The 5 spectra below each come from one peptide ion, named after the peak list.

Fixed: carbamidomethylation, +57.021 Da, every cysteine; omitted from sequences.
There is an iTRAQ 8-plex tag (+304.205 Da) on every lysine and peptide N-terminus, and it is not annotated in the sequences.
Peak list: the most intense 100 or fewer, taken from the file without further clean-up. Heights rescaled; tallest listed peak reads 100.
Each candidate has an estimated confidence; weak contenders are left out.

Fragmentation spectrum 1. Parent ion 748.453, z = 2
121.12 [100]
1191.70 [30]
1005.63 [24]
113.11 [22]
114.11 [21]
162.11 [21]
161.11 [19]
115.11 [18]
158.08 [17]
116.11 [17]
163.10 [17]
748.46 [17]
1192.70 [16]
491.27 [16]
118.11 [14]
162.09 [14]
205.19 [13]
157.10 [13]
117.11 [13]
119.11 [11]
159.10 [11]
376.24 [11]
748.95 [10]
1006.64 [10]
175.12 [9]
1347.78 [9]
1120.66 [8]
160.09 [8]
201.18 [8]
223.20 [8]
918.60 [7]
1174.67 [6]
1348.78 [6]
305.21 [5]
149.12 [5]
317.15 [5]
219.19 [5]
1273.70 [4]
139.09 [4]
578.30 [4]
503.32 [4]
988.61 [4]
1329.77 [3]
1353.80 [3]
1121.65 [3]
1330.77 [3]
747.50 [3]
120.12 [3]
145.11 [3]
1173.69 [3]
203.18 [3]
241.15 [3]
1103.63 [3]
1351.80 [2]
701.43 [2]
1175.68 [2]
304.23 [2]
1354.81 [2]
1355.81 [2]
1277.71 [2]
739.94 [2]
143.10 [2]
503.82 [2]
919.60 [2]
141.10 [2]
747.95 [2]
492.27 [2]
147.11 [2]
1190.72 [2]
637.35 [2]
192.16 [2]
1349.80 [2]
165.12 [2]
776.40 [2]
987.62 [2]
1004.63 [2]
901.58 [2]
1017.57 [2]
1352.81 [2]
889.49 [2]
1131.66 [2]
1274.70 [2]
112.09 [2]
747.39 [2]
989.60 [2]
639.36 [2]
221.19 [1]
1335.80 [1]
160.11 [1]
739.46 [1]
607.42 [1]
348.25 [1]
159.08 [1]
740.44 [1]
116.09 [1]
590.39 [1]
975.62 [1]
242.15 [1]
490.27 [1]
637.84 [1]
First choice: ADSPTLKR (0.99)
Explained intensity: 50%
Identified fragments: 175.12 y1; 607.42 y2; 918.60 y5; 1005.63 y6; 503.32 y6(2+); 1120.66 y7; 376.24 b1; 491.27 b2; 578.30 b3; 776.40 b5; 889.49 b6; 590.39 y2-NH3; 901.58 y5-NH3; 987.62 y6-H2O; 988.61 y6-NH3; 1103.63 y7-NH3; 348.25 a1; 739.46 precursor-H2O(2+); 739.94 precursor-NH3(2+); 112.09 imm. R-NH3; 305.21 tag ion; 113.11 tag reporter; 114.11 tag reporter; 115.11 tag reporter; 116.11 tag reporter; 117.11 tag reporter; 118.11 tag reporter; 119.11 tag reporter; 120.12 tag reporter; 121.12 tag reporter; 492.27 b2 iso1; 503.82 y6(2+) iso1; 740.44 precursor-NH3(2+) iso1; 919.60 y5 iso1; 1006.64 y6 iso1

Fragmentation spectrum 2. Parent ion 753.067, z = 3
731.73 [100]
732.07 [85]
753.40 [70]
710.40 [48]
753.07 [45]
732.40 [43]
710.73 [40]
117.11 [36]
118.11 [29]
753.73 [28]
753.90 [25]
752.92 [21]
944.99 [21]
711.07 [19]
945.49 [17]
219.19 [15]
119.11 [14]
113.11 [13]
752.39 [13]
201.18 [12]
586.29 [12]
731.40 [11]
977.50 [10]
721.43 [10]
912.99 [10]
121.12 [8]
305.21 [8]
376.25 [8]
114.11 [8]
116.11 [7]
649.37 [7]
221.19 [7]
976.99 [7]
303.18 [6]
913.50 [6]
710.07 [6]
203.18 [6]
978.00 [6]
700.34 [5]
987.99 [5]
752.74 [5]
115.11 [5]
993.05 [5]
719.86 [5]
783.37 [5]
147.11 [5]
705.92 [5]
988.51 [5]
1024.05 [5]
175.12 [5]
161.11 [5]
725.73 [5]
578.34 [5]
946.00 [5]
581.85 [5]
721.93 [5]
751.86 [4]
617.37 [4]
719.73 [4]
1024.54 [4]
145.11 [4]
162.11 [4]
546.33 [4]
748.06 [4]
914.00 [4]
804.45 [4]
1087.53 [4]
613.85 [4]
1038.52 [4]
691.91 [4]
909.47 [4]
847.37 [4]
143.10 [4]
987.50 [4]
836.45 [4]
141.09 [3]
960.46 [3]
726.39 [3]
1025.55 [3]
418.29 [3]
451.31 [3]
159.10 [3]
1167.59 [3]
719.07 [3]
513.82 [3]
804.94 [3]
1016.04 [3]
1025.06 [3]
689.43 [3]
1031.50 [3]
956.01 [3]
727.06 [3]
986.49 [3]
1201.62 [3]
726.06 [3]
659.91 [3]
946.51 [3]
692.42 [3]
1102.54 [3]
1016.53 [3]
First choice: AM[+15.9949]KAEAAIM[+15.9949]NPGEQR (0.99)
Explained intensity: 54%
Identified fragments: 175.12 y1; 303.18 y2; 586.29 y5; 700.34 y6; 847.37 y7; 960.46 y8; 1031.50 y9; 1102.54 y10; 376.25 b1; 513.82 b4(2+); 578.34 b5(2+); 613.85 b6(2+); 649.37 b7(2+); 705.92 b8(2+); 836.45 b10(2+); 783.37 y7-CH4SO; 731.73 precursor-CH4SO(3+); 753.07 precursor(3+); 305.21 tag ion; 113.11 tag reporter; 114.11 tag reporter; 115.11 tag reporter; 116.11 tag reporter; 117.11 tag reporter; 118.11 tag reporter; 119.11 tag reporter; 121.12 tag reporter; 732.07 precursor-CH4SO(3+) iso1; 732.40 precursor-CH4SO(3+) iso2; 753.40 precursor(3+) iso1; 753.73 precursor(3+) iso2

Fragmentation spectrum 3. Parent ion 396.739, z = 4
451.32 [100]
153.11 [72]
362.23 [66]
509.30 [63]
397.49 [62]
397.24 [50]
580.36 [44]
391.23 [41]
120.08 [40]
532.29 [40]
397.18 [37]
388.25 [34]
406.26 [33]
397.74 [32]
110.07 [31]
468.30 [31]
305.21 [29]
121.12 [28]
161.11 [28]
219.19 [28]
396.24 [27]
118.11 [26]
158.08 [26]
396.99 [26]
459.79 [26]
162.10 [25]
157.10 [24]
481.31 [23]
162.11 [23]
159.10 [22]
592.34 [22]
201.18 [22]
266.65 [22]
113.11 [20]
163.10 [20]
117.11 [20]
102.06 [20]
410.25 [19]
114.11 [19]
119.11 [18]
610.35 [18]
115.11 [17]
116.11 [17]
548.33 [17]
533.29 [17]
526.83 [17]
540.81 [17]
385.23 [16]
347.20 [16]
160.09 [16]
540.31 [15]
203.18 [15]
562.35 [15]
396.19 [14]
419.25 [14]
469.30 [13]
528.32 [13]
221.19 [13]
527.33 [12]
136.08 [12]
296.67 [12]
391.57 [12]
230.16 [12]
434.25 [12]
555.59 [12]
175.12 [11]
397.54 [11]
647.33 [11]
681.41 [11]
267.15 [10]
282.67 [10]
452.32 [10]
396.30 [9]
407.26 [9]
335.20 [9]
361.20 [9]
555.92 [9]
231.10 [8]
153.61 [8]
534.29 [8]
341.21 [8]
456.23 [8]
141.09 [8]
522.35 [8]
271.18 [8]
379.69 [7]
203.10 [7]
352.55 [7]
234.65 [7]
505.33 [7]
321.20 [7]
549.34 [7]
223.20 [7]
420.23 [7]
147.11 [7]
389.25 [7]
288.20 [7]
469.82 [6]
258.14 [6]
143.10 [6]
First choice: TVKDPM[+15.9949]LR (0.90)
Explained intensity: 25%
Identified fragments: 175.12 y1; 288.20 y2; 532.29 y4; 266.65 y4(2+); 647.33 y5; 540.31 y6(2+); 406.26 b1; 505.33 b2; 526.83 b4(2+); 271.18 y2-NH3; 468.30 y4-CH4SO; 234.65 y4-CH4SO(2+); 305.21 tag ion; 113.11 tag reporter; 114.11 tag reporter; 115.11 tag reporter; 116.11 tag reporter; 117.11 tag reporter; 118.11 tag reporter; 119.11 tag reporter; 121.12 tag reporter; 267.15 y4(2+) iso1; 407.26 b1 iso1; 469.30 y4-CH4SO iso1; 527.33 b4(2+) iso1; 533.29 y4 iso1; 534.29 y4 iso2; 540.81 y6(2+) iso1

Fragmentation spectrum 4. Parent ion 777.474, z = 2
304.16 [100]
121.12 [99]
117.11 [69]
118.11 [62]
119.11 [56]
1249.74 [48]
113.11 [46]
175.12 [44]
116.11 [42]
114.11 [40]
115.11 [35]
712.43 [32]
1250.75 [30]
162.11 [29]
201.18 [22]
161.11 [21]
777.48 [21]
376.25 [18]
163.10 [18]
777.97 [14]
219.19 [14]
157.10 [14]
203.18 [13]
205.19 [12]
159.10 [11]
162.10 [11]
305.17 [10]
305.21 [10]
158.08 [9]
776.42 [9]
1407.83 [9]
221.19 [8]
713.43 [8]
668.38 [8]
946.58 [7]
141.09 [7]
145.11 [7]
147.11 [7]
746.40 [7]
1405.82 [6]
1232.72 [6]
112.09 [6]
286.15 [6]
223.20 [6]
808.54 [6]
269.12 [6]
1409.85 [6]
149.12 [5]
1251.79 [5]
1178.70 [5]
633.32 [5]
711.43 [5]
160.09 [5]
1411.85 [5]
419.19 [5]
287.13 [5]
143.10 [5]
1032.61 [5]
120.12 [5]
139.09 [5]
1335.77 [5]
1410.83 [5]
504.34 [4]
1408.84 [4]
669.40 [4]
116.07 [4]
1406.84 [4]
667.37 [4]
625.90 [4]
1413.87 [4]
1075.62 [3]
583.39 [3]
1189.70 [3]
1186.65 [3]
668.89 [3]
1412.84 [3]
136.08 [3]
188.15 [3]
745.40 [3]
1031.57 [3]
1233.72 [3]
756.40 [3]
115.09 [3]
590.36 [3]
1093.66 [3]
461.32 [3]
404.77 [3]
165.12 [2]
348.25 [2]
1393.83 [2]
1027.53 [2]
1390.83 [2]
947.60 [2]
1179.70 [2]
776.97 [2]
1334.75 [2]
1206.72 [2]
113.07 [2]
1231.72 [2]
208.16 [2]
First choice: AKLTLDER (0.99)
Explained intensity: 57%
Identified fragments: 175.12 y1; 304.16 y2; 419.19 y3; 633.32 y5; 746.40 y6; 1178.70 y7; 376.25 b1; 808.54 b2; 625.90 b6(2+); 286.15 y2-H2O; 287.13 y2-NH3; 348.25 a1; 777.48 precursor(2+); 112.09 imm. R-NH3; 113.11 tag reporter; 114.11 tag reporter; 115.11 tag reporter; 116.11 tag reporter; 117.11 tag reporter; 118.11 tag reporter; 119.11 tag reporter; 120.12 tag reporter; 121.12 tag reporter; 305.17 y2 iso1; 777.97 precursor(2+) iso1; 1179.70 y7 iso1

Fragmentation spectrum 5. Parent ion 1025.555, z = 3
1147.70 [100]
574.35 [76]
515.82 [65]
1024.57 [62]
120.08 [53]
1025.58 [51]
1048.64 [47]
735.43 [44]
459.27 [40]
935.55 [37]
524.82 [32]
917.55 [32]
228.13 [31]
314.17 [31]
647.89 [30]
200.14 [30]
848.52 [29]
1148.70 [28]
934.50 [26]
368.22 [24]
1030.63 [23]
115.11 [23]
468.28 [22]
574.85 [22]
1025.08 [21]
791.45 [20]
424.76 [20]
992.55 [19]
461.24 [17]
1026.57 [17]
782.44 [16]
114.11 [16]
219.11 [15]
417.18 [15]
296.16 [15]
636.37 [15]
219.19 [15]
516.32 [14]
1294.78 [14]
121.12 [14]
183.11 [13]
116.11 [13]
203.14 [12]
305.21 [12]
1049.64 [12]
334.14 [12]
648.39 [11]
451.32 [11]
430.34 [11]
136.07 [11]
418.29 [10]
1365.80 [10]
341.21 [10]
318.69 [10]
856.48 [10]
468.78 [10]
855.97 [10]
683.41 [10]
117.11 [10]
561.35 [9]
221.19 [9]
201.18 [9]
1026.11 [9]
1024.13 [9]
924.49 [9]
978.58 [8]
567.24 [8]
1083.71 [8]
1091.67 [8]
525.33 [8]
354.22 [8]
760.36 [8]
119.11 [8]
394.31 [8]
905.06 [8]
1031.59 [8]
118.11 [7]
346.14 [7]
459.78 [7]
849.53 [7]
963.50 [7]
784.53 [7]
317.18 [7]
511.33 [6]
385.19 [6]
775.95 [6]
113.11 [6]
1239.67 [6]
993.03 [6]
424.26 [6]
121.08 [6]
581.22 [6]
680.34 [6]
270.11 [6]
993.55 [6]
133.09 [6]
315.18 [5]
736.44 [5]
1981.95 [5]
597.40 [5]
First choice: LM[+15.9949]AVLSLVFADTFYAVNNGQGLLNLA (0.90)
Explained intensity: 33%
Identified fragments: 203.14 y2; 317.18 y3; 418.29 b1; 636.37 b3; 735.43 b4; 848.52 b5; 935.55 b6; 1048.64 b7; 1147.70 b8; 1294.78 b9; 1365.80 b10; 917.55 b6-H2O; 1030.63 b7-H2O; 334.14 int FAD; 341.21 int LLN; 136.07 imm. Y; 305.21 tag ion; 113.11 tag reporter; 114.11 tag reporter; 115.11 tag reporter; 116.11 tag reporter; 117.11 tag reporter; 118.11 tag reporter; 119.11 tag reporter; 121.12 tag reporter; 736.44 b4 iso1; 849.53 b5 iso1; 1049.64 b7 iso1; 1148.70 b8 iso1

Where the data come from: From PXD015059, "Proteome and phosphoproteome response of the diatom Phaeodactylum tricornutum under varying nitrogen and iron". Sample species: Phaeodactylum tricornutum. Cleavage enzyme: trypsin. Measured on LTQ Orbitrap Velos.